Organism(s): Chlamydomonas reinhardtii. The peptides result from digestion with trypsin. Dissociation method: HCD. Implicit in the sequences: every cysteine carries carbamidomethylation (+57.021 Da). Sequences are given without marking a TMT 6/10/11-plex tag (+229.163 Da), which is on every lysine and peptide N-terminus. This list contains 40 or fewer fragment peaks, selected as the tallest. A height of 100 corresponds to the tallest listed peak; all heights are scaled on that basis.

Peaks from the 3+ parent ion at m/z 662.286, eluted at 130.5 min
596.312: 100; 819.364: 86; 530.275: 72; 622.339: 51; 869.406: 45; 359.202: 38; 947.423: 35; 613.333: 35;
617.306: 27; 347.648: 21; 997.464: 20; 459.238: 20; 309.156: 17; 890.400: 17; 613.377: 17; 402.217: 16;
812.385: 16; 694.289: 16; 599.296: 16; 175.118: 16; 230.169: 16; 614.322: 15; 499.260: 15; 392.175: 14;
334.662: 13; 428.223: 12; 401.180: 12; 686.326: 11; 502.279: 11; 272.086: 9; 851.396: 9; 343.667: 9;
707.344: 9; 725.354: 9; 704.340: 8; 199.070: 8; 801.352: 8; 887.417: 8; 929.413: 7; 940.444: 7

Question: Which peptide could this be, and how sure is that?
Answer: GDGASSDAGAGSEPAS(+79.97)PSR
Confidence: 98%

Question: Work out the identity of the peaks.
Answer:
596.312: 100 [y6-H3PO4]; 819.364: 86 [b7]; 530.275: 72 [b4]; 622.339: 51 [?]; 869.406: 45 [y9-H3PO4]; 359.202: 38 [y3]; 947.423: 35 [b9]; 613.333: 35 [?];
617.306: 27 [b5]; 347.648: 21 [y6(2+)]; 997.464: 20 [y11-H3PO4]; 459.238: 20 [b3]; 309.156: 17 [?]; 890.400: 17 [b8]; 613.377: 17 [?]; 402.217: 16 [b2];
812.385: 16 [y8-H3PO4]; 694.289: 16 [y6]; 599.296: 16 [b5-H2O]; 175.118: 16 [y1]; 230.169: 16 [tag ion]; 614.322: 15 [?]; 499.260: 15 [y5-H3PO4]; 392.175: 14 [?];
334.662: 13 [?]; 428.223: 12 [y4-H3PO4]; 401.180: 12 [?]; 686.326: 11 [b6-H2O]; 502.279: 11 [a4]; 272.086: 9 [?]; 851.396: 9 [?]; 343.667: 9 [?];
707.344: 9 [?]; 725.354: 9 [y7-H3PO4]; 704.340: 8 [b6]; 199.070: 8 [?]; 801.352: 8 [b7-H2O]; 887.417: 8 [?]; 929.413: 7 [b9-H2O]; 940.444: 7 [y10-H3PO4]

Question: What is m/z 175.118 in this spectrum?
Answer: The ion observed at m/z 175.118 is y1. It represents the last residue (R), charge 1+.

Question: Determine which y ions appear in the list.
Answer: y1, y3 and y6.